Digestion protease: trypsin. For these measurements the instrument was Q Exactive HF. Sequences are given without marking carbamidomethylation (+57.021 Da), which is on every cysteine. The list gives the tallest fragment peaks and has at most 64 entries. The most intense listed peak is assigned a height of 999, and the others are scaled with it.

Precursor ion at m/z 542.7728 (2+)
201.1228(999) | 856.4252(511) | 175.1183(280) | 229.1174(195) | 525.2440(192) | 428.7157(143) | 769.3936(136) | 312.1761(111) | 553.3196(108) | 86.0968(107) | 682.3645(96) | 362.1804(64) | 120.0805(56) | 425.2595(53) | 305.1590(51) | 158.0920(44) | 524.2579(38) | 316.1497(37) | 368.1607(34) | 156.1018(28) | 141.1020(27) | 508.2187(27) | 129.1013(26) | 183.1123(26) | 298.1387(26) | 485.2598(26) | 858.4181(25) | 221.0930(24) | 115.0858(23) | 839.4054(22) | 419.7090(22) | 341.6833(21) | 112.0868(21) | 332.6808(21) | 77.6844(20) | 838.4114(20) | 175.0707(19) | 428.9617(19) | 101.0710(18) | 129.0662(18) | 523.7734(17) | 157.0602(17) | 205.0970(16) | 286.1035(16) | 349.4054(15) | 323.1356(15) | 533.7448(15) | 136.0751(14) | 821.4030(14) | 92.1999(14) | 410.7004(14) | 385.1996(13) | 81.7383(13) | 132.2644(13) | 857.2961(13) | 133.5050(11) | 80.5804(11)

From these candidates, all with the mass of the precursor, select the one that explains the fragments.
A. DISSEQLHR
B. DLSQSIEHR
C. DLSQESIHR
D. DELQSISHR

A = DISSEQLHR.

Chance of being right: 0.99
What each peak is: 86.10 = immonium L/I | 101.07 = immonium Q | 112.09 = immonium R-17 | 157.06 = internal SS-18 | 158.09 = y1-17 | 175.07 = internal SS | 175.12 = y1 | 201.12 = a2 | 229.12 = b2 | 298.14 = b3-18 | 312.18 = y2 | 316.15 = b3 | 332.68 = y5-18^2 | 341.68 = y5^2 | 385.20 = y6^2 | 419.71 = y7-18^2 | 425.26 = y3 | 428.72 = y7^2 | 485.26 = y8^2 | 553.32 = y4 | 682.36 = y5 | 769.39 = y6 | 838.41 = y7-18 | 839.41 = y7-17 | 856.43 = y7